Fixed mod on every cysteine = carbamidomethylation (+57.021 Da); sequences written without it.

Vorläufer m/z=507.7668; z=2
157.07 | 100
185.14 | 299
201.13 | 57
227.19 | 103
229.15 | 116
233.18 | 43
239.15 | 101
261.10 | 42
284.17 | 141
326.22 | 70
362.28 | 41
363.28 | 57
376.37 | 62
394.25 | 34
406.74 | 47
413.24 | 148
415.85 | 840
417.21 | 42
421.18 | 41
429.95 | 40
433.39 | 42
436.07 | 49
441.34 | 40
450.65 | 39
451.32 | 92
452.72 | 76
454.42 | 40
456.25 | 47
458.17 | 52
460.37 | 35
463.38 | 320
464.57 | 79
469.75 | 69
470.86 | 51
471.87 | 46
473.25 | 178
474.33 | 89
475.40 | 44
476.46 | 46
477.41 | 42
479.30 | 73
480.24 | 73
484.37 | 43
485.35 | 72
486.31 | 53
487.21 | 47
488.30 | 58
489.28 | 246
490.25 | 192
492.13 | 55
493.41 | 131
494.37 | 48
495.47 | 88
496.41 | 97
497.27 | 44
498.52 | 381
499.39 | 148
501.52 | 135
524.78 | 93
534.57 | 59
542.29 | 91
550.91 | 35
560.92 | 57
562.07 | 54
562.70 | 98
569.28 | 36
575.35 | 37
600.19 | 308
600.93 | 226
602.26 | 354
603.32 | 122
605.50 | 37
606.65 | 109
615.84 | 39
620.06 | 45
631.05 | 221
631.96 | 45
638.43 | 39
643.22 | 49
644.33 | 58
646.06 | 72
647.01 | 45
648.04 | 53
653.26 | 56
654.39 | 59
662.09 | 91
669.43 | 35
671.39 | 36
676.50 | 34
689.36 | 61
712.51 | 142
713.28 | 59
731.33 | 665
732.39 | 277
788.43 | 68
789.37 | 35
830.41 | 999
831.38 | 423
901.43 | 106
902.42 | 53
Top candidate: LAVEEFVHA
Reliability: 0.99
Precursor mass error: +0.8 ppm; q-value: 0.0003; Precursor neutral mass: 1013.519 Da
Marked peaks: b4 = 413.24, y4 = 473.25, b5 = 542.29, b6 = 689.36, y6 = 731.33, b7 = 788.43, y7 = 830.41, y8 = 901.43, y8+i = 902.42

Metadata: The sample: run type: standard; material: synthetic tryptic peptide pool. Measured on Orbitrap Fusion ETD (CID). Source: synthetic peptides.